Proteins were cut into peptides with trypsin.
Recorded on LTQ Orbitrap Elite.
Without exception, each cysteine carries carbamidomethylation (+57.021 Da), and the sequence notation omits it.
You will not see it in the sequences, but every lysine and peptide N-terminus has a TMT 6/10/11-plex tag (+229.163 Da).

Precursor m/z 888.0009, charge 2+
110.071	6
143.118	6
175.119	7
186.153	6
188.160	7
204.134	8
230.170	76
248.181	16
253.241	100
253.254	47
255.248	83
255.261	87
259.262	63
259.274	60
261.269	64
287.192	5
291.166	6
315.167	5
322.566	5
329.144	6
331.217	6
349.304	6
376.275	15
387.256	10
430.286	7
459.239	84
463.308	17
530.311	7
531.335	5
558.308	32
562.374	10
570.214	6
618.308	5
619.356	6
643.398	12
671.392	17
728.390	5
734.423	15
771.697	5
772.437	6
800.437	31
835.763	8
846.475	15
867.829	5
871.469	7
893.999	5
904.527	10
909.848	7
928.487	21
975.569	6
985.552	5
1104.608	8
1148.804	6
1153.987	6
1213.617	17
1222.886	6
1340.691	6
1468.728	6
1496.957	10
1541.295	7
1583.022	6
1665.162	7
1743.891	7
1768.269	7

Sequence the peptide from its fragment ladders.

The precursor at m/z 888.0009, charge 2+, has a neutral mass of 1773.987 Da.

Reading from the C-terminal end, the y series starts at water plus a proton (19.018):
y1 376.275: +357.257 = K(+229.16)
y2 463.308: +87.033 = S
y3 562.374: +99.066 = V
y5 734.423: +172.049 = possibly D + G
y7 904.527: +170.104 = possibly A + V, or G + L/I
y8 975.569: +71.042 = A
y9 1104.608: +129.039 = E
The whole peptide (MH+) lies 670.39 above the last y ion, matching a stretch of undetermined residues

The b-ion series, read from the N-terminus, with a start of 1.007 (one proton):
b1 287.192: +286.185 = G with the terminal +229.16
b3 459.239: +172.047 = possibly D + G
b4 558.308: +99.069 = V
b5 671.392: +113.084 = L/I
b6 800.437: +129.045 = E
b7 871.469: +71.032 = A
b8 928.487: +57.018 = G
b? 1213.617: +285.130 = possibly E + R, or V + W
Step from the last b ion to MH+ less water: 543.37 = a stretch of undetermined residues

Between the cleavages of b 928.487 and y 734.423, by the precursor mass: 113.09 = L/I

That gives G<172.047>VLEAGL<172.049>VSK; these steps do not settle the rest. Each L may be isoleucine.

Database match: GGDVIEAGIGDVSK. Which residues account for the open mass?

172.047 Da is GD, whose residues add up to 172.048.
172.049 Da is GD, whose residues add up to 172.048.
Peptide mass: 1773.988 Da (calculated).

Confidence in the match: confident
Annotated peaks: 459.239 (b3) | 230.170 (tag ion) | 558.308 (b4) | 800.437 (b6) | 928.487 (b8) | 1213.617 (b11) | 671.392 (b5) | 463.308 (y2) | 376.275 (y1) | 734.423 (y5) | 643.398 (a5) | 562.374 (y3) | 904.527 (y7) | 1104.608 (y9) | 871.469 (b7) | 530.311 (a4) | 975.569 (y8) | 772.437 (a6) | 287.192 (b1)